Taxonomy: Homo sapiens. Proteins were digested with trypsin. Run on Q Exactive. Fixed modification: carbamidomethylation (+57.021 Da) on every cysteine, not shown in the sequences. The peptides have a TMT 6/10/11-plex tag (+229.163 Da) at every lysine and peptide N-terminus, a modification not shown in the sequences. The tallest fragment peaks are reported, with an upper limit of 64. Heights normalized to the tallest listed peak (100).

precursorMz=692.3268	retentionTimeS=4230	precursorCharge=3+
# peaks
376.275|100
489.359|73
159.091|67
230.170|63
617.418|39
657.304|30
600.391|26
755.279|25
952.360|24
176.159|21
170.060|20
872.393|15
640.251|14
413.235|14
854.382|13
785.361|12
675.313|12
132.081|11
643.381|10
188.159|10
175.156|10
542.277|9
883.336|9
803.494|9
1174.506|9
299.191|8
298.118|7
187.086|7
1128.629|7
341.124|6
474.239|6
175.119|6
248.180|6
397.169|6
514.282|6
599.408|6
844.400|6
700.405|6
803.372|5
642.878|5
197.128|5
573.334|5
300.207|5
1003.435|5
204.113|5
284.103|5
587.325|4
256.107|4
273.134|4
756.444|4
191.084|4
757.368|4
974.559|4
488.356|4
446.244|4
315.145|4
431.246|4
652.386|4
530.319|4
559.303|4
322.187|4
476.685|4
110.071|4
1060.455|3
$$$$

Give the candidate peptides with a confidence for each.
S[+79.9663]NEDQSMGNWQIK (secure, 99%)

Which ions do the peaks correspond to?
159.091 imm(W), 230.170 cleaved tag, 315.145 internal WQ, 376.275 y1, 397.169 b1, 413.235 b2-98, 489.359 y2, 542.277 b3-98, 599.408 y3-18, 600.391 y3-17, 617.418 y3, 640.251 b3, 657.304 b4-98, 755.279 b4, 785.361 b5-98, 803.494 y4, 872.393 b6-98, 883.336 b5, 952.360 b6-18, 974.559 y6, 1003.435 b7-98, 1060.455 b8-98, 1174.506 b9-98

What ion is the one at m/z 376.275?
m/z: 376.275 | Ion: y1 | Description: the last residue (K), charge 1+

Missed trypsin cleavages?
None were missed.

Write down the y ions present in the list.
y1, y2, y3, y4 and y6.

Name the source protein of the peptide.
Prelamin-A/C (LMNA, P02545), residues 458 to 470.